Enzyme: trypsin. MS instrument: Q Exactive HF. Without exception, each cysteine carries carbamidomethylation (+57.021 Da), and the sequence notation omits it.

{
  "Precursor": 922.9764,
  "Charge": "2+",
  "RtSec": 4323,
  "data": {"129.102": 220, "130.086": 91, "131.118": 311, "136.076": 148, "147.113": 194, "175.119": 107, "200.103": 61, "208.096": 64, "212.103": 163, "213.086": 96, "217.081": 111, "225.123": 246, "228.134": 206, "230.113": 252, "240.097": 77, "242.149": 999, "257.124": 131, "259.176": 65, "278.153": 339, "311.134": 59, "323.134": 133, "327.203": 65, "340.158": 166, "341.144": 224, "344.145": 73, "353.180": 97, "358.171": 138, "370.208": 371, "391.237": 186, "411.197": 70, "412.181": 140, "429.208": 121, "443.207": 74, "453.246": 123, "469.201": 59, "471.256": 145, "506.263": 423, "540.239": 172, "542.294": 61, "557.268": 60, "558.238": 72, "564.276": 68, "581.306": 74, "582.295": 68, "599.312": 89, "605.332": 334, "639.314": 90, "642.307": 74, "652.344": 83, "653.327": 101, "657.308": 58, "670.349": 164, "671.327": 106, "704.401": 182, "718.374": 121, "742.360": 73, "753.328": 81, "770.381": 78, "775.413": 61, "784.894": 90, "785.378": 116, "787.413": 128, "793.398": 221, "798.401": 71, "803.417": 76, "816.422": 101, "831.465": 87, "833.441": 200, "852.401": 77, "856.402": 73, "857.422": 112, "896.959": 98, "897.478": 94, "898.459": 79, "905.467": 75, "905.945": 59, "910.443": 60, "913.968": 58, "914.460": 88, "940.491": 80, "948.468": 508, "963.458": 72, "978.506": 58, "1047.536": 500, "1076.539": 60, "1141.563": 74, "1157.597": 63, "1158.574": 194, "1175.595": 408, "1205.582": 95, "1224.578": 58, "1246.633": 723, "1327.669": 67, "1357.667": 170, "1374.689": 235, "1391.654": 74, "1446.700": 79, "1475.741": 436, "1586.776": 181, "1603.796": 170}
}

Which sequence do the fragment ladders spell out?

The precursor is at m/z 922.9764, its charge is 2+, and its neutral mass is 1843.938 Da.

y fragments, read from the C-terminus, starting with one water and one proton (19.018):
y1 147.113: +128.095 = K
y2 278.153: +131.040 = M
y3 391.237: +113.084 = L/I
y4 506.263: +115.026 = D
y5 605.332: +99.069 = V
y6 704.401: +99.069 = V
y7 833.441: +129.040 = E
y8 948.468: +115.027 = D
y9 1047.536: +99.068 = V
y10 1175.595: +128.059 = Q
y11 1246.633: +71.038 = A
y12 1374.689: +128.056 = Q
y13 1475.741: +101.052 = T
y14 1603.796: +128.055 = Q
How far from the last y ion to MH+? 241.15 = a gap (could be L/I + Q, in either order)

The b-ion series, read from the N-terminus, with a start of 1.007 (one proton):
b2 242.149: +241.142 = a gap (could be L/I + Q, in either order)
b3 370.208: +128.059 = Q
b4 471.256: +101.048 = T
b5 599.312: +128.056 = Q
b6 670.349: +71.037 = A
b8 897.478: +227.129 = a gap (could be A + R, or L/I + N, or Q + V, in either order)

What the steps support is [gap 241.142]QTQAQVDEVVDLMK; they leave the rest open. Any L could be I.

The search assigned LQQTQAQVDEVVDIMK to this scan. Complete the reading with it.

LQ accounts for the 241.142 gap (calc. 241.143).
The whole peptide comes to 1843.935 Da, against 1843.938 measured.

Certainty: almost certain
Interpreted peaks:
mz,ion
129.102,y1-H2O
130.086,y1-NH3
147.113,y1
200.103,internal QA
212.103,internal QT-H2O
225.123,b2-NH3
228.134,internal QV
230.113,internal QT
242.149,b2
257.124,internal QQ
278.153,y2
340.158,internal QQT-H2O
344.145,internal VDE
353.180,b3-NH3
358.171,internal QQT
370.208,b3
391.237,y3
429.208,internal QTQA
453.246,b4-H2O
471.256,b4
506.263,y4
581.306,b5-H2O
599.312,b5
605.332,y5
652.344,b6-H2O
653.327,b6-NH3
670.349,b6
704.401,y6
793.398,y14-H2O^2
816.422,y7-NH3
833.441,y7
857.422,y15-H2O^2
897.478,b8
913.968,precursor-H2O^2
914.460,precursor-NH3^2
948.468,y8
1047.536,y9
1158.574,y10-NH3
1175.595,y10
1246.633,y11
1357.667,y12-NH3
1374.689,y12
1475.741,y13
1586.776,y14-NH3
1603.796,y14